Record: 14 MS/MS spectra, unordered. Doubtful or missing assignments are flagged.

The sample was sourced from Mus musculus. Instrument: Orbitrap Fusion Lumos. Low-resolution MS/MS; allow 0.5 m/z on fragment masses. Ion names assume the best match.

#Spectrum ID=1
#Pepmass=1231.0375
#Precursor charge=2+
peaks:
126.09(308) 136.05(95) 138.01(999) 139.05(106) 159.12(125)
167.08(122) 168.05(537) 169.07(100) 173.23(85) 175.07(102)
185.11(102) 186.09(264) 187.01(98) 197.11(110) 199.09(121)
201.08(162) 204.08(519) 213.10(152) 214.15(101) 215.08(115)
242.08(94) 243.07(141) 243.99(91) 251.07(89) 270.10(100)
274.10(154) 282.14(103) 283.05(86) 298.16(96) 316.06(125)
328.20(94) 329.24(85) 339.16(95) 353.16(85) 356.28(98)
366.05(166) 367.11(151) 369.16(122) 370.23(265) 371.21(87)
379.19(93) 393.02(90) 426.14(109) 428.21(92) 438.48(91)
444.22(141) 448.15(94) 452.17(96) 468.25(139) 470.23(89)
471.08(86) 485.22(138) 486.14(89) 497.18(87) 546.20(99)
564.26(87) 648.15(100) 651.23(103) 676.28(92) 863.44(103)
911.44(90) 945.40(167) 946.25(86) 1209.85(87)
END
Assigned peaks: none made
Candidate: no peptide assigned

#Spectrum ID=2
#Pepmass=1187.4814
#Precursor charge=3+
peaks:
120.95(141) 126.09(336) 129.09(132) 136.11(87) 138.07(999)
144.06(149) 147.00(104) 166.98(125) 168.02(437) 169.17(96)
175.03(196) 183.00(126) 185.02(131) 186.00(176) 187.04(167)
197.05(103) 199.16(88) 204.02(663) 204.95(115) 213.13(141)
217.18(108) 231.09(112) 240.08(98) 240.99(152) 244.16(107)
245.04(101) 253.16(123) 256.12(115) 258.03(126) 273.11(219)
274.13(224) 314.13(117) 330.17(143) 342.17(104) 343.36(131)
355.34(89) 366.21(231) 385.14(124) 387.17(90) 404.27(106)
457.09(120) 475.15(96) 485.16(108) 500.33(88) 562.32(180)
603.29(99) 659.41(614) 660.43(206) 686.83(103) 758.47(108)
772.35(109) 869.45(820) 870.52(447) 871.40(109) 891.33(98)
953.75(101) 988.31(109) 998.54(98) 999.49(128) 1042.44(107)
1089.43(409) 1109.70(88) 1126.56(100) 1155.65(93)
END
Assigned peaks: none made
Candidate: not identified

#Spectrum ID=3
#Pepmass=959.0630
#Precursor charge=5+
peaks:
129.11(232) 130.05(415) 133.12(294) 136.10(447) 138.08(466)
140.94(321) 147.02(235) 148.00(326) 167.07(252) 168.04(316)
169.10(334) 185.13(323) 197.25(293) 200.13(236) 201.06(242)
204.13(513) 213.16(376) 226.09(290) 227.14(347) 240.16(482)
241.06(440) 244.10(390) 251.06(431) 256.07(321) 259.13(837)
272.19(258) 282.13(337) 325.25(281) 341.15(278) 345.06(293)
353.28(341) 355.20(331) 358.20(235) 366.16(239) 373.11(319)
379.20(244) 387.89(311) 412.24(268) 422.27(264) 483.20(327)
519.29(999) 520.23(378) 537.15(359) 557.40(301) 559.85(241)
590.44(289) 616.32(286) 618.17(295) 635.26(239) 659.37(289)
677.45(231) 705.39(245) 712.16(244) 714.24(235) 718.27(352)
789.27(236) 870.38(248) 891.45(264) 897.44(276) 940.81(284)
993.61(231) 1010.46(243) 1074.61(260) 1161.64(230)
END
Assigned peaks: none made
Candidate: not identified

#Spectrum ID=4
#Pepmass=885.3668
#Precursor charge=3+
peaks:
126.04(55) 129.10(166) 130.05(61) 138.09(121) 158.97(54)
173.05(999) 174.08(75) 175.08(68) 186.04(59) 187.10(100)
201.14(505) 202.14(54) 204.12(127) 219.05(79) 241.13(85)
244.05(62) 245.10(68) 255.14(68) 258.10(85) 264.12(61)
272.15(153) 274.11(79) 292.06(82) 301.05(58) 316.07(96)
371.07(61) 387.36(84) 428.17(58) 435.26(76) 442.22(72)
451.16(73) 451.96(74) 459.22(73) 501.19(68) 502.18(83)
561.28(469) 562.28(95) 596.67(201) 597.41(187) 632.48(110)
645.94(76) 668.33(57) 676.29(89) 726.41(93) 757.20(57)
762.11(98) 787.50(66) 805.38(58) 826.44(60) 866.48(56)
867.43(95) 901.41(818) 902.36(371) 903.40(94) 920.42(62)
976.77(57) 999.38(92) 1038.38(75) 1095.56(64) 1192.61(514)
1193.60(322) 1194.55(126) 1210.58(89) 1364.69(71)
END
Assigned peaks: 272.15 = y2 +PR, 435.26 = y3 +Y, 902.36 = y7, 999.38 = y8 +P, 201.14 = b2 +TV, 255.14 = y2-NH3, 561.28 = y5-H3PO4, 676.29 = y6-H3PO4, 757.20 = y6-NH3, 901.41 = y8-H3PO4, 451.16 = y8-H3PO4^2, 1038.38 = y9-H3PO4, 1095.56 = y10-H3PO4, 632.48 = y12-H3PO4^2, 726.41 = y14-H3PO4^2, 762.11 = y15-H3PO4^2, 826.44 = y16-H3PO4^2, 866.48 = y16-H2O^2, 173.05 = a2, 562.28 = y5-H3PO4+i, 903.40 = y7+i
Candidate: TVMSGENADEASTAPGHPQDGS[+79.9663]YPR (99%)

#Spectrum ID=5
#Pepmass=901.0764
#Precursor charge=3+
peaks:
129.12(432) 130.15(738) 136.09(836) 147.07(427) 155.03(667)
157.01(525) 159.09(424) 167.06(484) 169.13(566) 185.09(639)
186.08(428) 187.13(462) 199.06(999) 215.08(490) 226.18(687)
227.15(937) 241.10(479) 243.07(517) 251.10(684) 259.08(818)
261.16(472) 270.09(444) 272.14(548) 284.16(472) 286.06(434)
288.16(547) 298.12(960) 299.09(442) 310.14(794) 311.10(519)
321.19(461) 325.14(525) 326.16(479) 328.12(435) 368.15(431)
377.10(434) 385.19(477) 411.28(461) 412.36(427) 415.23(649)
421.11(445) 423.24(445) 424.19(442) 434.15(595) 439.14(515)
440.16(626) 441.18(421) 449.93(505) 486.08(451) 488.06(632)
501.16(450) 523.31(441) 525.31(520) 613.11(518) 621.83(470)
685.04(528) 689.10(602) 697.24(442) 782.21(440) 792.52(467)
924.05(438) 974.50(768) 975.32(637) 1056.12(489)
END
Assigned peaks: none made
Candidate: no reliable match

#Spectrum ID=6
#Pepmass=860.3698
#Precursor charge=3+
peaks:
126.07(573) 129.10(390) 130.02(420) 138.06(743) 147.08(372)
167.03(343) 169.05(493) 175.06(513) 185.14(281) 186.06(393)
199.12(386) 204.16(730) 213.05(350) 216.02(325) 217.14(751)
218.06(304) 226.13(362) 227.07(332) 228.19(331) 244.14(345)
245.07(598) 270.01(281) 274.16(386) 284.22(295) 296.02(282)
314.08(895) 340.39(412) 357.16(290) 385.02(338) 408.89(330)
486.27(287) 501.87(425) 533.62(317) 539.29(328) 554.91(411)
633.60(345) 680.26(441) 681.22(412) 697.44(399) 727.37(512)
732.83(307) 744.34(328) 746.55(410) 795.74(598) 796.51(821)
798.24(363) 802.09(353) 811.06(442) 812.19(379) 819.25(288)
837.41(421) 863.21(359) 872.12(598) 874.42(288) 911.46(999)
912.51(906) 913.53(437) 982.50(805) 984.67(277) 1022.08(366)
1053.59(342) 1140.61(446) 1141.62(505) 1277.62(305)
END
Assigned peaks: none made
Candidate: unknown

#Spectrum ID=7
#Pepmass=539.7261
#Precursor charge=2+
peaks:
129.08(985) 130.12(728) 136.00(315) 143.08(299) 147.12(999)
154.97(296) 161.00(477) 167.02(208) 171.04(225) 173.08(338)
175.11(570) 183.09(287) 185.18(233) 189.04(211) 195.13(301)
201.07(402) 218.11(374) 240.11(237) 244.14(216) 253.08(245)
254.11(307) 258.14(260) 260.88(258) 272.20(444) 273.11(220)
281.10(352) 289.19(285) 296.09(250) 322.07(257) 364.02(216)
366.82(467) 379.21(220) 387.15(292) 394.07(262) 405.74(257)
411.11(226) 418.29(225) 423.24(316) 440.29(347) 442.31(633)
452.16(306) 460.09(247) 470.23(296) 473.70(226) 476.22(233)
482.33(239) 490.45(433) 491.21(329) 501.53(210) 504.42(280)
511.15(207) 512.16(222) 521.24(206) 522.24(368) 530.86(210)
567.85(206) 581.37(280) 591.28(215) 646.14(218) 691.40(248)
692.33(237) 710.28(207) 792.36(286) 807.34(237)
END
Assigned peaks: 147.12 = y1 +K, 218.11 = y2 +A, 289.19 = y3 +A, 452.16 = y4 +Y, 581.37 = y5 +E, 189.04 = b2 +TS, 129.08 = y1-H2O, 792.36 = y7-H3PO4, 440.29 = y8-H3PO4^2, 171.04 = b2-H2O, 272.20 = b3-H3PO4, 161.00 = a2, 490.45 = prec-H3PO4^2, 530.86 = prec-H2O^2, 136.00 = Imm-Y
Candidate: TST[+79.9663]QEYAAK (60%); alternatively TS[+79.9663]TQEYAAK (30%); alternatively T[+79.9663]STQEYAAK (10%)

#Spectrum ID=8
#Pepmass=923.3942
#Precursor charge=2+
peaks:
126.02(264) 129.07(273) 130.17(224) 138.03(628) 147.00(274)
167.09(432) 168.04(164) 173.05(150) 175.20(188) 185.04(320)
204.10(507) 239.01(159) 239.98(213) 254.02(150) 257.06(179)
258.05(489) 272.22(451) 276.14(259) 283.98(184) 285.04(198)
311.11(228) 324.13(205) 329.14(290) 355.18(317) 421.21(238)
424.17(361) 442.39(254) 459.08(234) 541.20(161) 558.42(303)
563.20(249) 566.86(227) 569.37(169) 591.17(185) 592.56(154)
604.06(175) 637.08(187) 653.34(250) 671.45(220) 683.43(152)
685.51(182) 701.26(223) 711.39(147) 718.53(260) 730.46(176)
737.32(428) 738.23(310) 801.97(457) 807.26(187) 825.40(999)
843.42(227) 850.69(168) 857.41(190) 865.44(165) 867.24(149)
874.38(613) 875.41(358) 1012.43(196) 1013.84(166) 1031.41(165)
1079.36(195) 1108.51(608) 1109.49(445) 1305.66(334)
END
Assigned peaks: none made
Candidate: not identified

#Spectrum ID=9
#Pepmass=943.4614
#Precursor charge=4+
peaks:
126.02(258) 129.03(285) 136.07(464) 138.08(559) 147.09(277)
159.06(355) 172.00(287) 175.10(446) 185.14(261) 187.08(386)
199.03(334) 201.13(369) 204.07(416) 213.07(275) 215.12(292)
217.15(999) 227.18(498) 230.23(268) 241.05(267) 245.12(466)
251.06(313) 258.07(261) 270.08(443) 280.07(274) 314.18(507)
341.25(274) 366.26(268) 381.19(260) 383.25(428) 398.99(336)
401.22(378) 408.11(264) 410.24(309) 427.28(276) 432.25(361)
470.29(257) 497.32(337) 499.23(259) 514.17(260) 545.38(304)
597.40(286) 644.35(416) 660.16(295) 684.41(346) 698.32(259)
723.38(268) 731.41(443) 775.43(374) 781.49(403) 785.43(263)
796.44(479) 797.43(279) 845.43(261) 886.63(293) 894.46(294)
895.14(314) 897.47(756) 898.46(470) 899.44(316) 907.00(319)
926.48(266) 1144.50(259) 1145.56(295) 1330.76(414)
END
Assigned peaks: none made
Candidate: unidentified

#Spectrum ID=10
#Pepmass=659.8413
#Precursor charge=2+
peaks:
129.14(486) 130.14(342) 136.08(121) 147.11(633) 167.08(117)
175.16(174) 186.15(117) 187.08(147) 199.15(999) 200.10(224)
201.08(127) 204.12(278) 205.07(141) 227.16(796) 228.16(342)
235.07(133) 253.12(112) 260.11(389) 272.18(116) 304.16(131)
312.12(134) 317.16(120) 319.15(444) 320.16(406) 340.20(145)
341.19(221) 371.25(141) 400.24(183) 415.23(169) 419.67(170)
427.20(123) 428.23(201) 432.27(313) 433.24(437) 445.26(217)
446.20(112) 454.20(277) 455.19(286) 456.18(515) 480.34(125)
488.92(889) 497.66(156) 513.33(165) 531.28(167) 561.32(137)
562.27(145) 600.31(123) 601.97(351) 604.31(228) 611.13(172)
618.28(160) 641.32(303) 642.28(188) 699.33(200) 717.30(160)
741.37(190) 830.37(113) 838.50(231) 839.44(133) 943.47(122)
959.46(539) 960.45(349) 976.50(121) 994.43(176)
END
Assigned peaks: 147.11 = y1 +K, 260.11 = y2 +L, 604.31 = y6, 741.37 = y7 +H, 371.25 = y7^2, 838.50 = y8 +P, 227.16 = b2 +LL, 129.14 = y1-H2O, 341.19 = y3-H2O, 994.43 = y10-H3PO4, 480.34 = b5-H3PO4, 199.15 = a2, 611.13 = prec-H3PO4^2, 839.44 = y8+i
Candidate: LLSS[+79.9663]PHSASVLK (95%)

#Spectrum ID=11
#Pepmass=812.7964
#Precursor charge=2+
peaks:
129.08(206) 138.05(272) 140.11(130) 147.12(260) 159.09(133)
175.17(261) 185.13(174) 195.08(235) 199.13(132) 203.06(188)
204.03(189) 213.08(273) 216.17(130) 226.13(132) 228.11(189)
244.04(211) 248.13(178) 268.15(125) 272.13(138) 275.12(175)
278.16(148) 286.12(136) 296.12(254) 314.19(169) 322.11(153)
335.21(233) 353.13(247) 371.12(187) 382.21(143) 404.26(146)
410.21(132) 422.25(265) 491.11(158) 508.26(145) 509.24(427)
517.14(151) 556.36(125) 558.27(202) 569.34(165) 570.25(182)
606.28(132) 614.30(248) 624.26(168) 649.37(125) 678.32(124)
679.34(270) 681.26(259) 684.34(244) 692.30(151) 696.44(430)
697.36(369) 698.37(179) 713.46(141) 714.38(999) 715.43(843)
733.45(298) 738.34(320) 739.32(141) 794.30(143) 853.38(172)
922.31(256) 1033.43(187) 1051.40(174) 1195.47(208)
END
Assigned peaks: 147.12 = y1 +K, 248.13 = y2 +T, 335.21 = y3 +S, 422.25 = y4 +S, 509.24 = y5 +S, 624.26 = y6 +D, 681.26 = y7 +G, 738.34 = y8 +G, 853.38 = y9 +D, 129.08 = y1-H2O, 404.26 = y4-H2O, 606.28 = y6-H2O, 922.31 = y10-H3PO4, 1051.40 = y11-H3PO4, 1195.47 = y13-H3PO4, 213.08 = b2-H2O, 314.19 = b3-H2O, 371.12 = b4-H2O, 203.06 = a2, 739.32 = y8+i
Candidate: ETTGSES[+79.9663]DGGDSSSTK (70%); alternatively ETTGS[+79.9663]ESDGGDSSSTK (25%)

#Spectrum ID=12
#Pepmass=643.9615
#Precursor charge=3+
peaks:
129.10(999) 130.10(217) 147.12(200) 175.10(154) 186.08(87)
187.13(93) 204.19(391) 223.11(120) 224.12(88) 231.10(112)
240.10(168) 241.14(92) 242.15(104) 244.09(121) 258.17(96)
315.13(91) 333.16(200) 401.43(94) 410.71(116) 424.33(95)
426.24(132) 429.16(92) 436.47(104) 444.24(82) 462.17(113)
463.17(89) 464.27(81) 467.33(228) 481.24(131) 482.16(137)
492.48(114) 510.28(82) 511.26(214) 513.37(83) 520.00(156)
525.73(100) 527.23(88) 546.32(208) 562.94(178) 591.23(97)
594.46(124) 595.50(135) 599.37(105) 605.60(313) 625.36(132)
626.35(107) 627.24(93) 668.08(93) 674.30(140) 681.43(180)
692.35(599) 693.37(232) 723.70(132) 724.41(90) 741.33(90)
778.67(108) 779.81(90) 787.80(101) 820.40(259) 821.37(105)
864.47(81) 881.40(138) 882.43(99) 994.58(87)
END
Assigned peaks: 147.12 = y1 +K, 204.19 = y2 +G, 333.16 = y3 +E, 462.17 = y4 +E, 591.23 = y5 +E, 692.35 = y6 +T, 820.40 = y7 +K, 410.71 = y7^2, 467.33 = y8^2 +L, 258.17 = b2 +EQ, 129.10 = y1-H2O, 186.08 = y2-H2O, 187.13 = y2-NH3, 315.13 = y3-H2O, 444.24 = y4-H2O, 674.30 = y6-H2O, 240.10 = b2-H2O, 481.24 = b4-H2O, 693.37 = y6+i, 821.37 = y7+i
Candidate: EQKLS[+79.9663]TDDLKTEEEGK (70%); alternatively EQKLST[+79.9663]DDLKTEEEGK (30%)

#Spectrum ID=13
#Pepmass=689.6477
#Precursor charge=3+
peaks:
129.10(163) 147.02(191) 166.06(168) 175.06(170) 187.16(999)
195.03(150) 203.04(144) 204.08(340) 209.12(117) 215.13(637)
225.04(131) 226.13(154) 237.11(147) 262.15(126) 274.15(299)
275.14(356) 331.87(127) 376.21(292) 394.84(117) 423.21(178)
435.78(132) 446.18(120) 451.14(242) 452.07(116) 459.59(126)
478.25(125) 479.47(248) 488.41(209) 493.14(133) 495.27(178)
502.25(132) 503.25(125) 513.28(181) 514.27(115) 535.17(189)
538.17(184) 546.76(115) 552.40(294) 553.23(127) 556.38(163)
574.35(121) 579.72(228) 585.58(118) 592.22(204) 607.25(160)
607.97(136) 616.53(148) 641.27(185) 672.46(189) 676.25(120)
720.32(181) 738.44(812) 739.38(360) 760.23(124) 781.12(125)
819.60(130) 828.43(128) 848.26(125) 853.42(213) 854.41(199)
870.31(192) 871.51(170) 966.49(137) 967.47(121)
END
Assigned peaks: 147.02 = y1 +K, 204.08 = y2 +G, 275.14 = y3 +A, 376.21 = y4 +T, 513.28 = y5 +H, 641.27 = y6 +Q, 738.44 = y7 +P, 853.42 = y8 +D, 966.49 = y9 +I, 552.40 = y10^2 +H, 215.13 = b2 +TL, 226.13 = b4^2 +VH, 607.97 = b11^2, 129.10 = y1-H2O, 495.27 = y5-H2O, 720.32 = y7-H2O, 607.25 = b6-H2O, 502.25 = b10-H3PO4^2, 187.16 = a2, 423.21 = a4, 739.38 = y7+i
Candidate: TLVHSSS[+79.9663]DGHIDPQHTAGK (45%); alternatively TLVHSS[+79.9663]SDGHIDPQHTAGK (35%); alternatively TLVHS[+79.9663]SSDGHIDPQHTAGK (15%)

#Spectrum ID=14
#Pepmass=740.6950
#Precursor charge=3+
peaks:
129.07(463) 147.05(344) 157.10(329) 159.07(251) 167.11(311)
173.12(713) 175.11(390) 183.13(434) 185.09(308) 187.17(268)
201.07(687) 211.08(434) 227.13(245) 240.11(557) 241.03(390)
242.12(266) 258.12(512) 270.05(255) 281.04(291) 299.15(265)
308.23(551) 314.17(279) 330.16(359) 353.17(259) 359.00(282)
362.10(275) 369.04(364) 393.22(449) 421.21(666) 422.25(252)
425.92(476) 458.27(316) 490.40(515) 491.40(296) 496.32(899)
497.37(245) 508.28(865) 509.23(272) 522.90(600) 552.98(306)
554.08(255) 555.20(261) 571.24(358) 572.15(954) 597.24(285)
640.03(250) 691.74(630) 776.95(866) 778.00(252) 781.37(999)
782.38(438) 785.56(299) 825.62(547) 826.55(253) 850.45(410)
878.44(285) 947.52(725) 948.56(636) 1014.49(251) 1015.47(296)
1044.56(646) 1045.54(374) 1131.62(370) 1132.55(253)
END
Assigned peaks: 175.11 = y1 +R, 496.32 = y4 +PHS, 597.24 = y5 +T, 299.15 = y5^2, 781.37 = y7 +PS, 572.15 = y10^2 +PPS[+79.9663], 776.95 = y14^2, 825.62 = y15^2 +P, 201.07 = b2 +AE, 330.16 = b3 +E, 458.27 = b4 +Q, 571.24 = b5 +L, 878.44 = b8 +PPL, 157.10 = y1-H2O, 850.45 = y8-H3PO4, 947.52 = y9-H3PO4, 1014.49 = b19-H2O^2, 173.12 = a2, 497.37 = y4+i, 782.38 = y7+i
Candidate: AEEQLPPLLSPPS[+79.9663]PSTPHSR (90%); alternatively AEEQLPPLLSPPSPS[+79.9663]TPHSR (5%)